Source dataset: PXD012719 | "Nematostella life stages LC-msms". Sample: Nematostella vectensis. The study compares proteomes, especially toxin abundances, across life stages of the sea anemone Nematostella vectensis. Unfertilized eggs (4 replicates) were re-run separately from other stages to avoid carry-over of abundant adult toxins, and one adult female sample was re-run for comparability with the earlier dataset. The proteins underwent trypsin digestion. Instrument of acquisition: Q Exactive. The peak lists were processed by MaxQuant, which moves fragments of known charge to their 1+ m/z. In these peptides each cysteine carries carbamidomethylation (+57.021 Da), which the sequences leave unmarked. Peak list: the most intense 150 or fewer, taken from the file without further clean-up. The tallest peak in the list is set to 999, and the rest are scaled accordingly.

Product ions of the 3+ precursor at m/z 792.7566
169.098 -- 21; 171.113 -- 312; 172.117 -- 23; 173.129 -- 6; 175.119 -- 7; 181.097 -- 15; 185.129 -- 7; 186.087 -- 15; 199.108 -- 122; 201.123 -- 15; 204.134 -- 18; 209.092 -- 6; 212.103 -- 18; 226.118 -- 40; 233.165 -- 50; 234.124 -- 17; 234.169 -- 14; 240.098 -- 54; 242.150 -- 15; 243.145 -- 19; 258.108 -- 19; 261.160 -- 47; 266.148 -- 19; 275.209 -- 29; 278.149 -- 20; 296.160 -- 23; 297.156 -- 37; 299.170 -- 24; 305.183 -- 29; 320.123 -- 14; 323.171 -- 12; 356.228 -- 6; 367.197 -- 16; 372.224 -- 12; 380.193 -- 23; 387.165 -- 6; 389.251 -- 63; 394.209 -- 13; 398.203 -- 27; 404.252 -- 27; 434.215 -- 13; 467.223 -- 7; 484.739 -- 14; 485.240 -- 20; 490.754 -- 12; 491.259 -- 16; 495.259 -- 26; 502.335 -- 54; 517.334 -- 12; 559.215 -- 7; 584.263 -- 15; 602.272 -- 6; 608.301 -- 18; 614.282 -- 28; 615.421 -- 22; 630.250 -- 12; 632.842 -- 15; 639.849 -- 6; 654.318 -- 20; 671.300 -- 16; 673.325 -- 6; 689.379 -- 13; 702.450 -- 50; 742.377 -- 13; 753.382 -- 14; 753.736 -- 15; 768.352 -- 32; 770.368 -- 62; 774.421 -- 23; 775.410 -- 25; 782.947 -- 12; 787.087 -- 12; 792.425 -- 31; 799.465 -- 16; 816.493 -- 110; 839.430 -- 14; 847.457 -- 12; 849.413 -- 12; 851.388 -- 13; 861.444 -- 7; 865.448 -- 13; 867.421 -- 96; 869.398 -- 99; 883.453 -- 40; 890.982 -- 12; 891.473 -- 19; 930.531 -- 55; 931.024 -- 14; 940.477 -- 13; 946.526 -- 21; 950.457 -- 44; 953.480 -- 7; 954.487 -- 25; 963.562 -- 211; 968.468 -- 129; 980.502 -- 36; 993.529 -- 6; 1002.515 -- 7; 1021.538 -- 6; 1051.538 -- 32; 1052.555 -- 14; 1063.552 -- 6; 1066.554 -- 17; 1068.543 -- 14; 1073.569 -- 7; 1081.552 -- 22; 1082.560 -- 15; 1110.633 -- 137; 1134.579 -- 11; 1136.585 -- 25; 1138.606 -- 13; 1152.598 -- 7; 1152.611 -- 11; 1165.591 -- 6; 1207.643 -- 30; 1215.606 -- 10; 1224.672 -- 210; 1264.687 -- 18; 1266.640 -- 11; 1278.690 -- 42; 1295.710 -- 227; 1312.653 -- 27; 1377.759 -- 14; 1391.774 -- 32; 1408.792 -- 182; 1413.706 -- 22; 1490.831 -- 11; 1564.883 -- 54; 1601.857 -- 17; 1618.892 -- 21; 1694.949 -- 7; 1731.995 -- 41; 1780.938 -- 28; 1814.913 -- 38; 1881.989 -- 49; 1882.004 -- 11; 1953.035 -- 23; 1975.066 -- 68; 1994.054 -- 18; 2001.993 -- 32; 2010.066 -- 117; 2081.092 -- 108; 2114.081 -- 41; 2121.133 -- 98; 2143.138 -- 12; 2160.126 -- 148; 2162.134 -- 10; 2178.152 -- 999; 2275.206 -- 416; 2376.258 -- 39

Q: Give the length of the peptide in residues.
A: Length: 23 residues.

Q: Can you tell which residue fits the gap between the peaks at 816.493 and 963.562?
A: The interval measures 147.069 and matches phenylalanine (F), residue mass 147.068.

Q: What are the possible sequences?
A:
- TPPAGATSEGVLANFFNSLLNKK - 0.99

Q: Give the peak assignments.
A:
| m/z | ion |
|---|---|
| 2178.152 | y21 |
| 2275.206 | y22 |
| 171.113 | a2 |
| 1295.710 | y11 |
| 963.562 | y8 |
| 1224.672 | y10 |
| 1408.792 | y12 |
| 2160.126 | y21-H2O |
| 1110.633 | y9 |
| 968.468 | b11 |
| 199.108 | b2 |
| 2010.066 | y19 |
| 816.493 | y7 |
| 2081.092 | y20 |
| 869.398 | b10 |
| 389.251 | y3 |
| 502.335 | y4 |
| 1564.883 | y14 |
| 702.450 | y6 |
| 950.457 | b11-H2O |
| 1278.690 | y11-NH3 |
| 226.118 | internal-PAG |
| 2376.258 | parent |
| 297.156 | internal-PAGA |
| 1391.774 | y12-NH3 |
| 1207.643 | y10-NH3 |
| 275.209 | y2 |
| 398.203 | internal-PAGAT |
| 495.259 | b6 |
| 299.170 | internal-LAN |
| 296.160 | b3 |
| 172.117 | a2 13C |
| 1953.035 | y18 |
| 1081.552 | b12 |
| 1413.706 | b15 |
| 615.421 | y5 |
| 169.098 | internal-PA |
| 946.526 | y8-NH3 |
| 278.149 | b3-H2O |
| 266.148 | internal-PPA |
| 243.145 | internal-NK |
| 799.465 | y7-NH3 |
| 367.197 | b4 |
| 186.087 | internal-AN |
| 1082.560 | b12 13C |
| 201.123 | internal-SL |
| 181.097 | b2-H2O |
| 940.477 | a11 |
| 851.388 | b10-H2O |
| 394.209 | internal-PPAGA |
| 787.087 | parent-NH3^3 |
| 372.224 | y3-NH3 |
| 782.947 | y14^2 |
| 323.171 | internal-PPAG |
| 890.982 | y16^2 |
| 1134.579 | b13-H2O |
| 1266.640 | b14 |
| 1882.004 | y17 |
| 1490.831 | y13-NH3 |
| 1152.598 | b13 |
| 185.129 | internal-LA |
| 639.849 | y11-NH3^2 |
| 356.228 | internal-LNK |
| 173.129 | internal-SL-CO |

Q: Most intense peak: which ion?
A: The ion at m/z 2178.152 is y21, corresponding to the last 21 residues (PAGATSEGVLANFFNSLLNKK), charge 1+.

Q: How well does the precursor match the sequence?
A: The calculated m/z is 792.7568, so the error is -0.2 ppm.

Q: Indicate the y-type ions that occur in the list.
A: y2, y3, y4, y5, y6, y7, y8, y9, y10, y11, y12, y14, y16, y17, y18, y19, y20, y21 and y22.

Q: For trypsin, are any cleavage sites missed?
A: Yes; the enzyme missed 1, after K22.